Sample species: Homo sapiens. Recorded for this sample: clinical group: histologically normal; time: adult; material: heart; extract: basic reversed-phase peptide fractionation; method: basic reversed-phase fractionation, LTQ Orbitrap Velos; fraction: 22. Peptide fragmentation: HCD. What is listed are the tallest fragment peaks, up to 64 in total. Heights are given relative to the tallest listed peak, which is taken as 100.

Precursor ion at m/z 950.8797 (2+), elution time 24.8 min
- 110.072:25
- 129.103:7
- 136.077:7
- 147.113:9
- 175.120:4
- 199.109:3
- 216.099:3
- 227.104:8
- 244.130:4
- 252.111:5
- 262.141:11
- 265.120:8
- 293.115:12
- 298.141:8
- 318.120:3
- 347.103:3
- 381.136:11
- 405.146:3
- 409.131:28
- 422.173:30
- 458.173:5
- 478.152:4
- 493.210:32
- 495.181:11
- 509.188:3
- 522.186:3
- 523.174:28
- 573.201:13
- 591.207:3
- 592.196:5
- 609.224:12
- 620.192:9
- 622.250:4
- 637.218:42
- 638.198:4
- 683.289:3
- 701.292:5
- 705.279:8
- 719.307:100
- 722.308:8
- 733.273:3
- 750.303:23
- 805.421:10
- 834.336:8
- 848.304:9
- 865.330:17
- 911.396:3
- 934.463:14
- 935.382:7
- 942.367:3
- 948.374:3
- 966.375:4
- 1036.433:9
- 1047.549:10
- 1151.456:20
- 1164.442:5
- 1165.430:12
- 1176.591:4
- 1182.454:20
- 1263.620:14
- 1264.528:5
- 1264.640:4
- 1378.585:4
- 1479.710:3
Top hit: [Gln->pyro-Glu]-QC[Carbamidomethyl]HNNIDTTDPEAC[Carbamidomethyl]DK (high)
Formula: C74H113N23O32S2
Theoretical neutral mass: 1899.7363 Da
Matched intensity: 80%
From protein: Laminin subunit beta-1 (LAMB1, P07942)
Location: 977-992
Organism: Homo sapiens
Identified fragments: 147.113: y1 +K; 262.141: y2 +D; 422.173: y3 +C[Carbamidomethyl]; 493.210: y4 +A; 622.250: y5 +E; 719.307: y6 +P; 834.336: y7 +D; 935.382: y8 +T; 1036.433: y9 +T; 1151.456: y10 +D; 1378.585: y12 +NI; 409.131: b3 +[Gln->pyro-Glu]-QC[Carbamidomethyl]H; 523.174: b4 +N; 637.218: b5 +N; 750.303: b6 +I; 865.330: b7 +D; 966.375: b8 +T; 1182.454: b10 +TD; 129.103: y1-H2O; 244.130: y2-H2O; 405.146: y3-NH3; 701.292: y6-H2O; 620.192: b5-NH3; 733.273: b6-NH3; 848.304: b7-NH3; 948.374: b8-H2O; 1164.442: b10-H2O; 1165.430: b10-NH3; 381.136: a3; 495.181: a4; 609.224: a5; 722.308: a6; 942.367: parent-NH3²⁺; 199.109: int. PE-CO; 227.104: int. PE; 252.111: int. HN; 298.141: int. PEA; 347.103: int. AC[Carbamidomethyl]D; 458.173: int. PEAC[Carbamidomethyl]; 573.201: int. PEAC[Carbamidomethyl]D; 110.072: imm(H)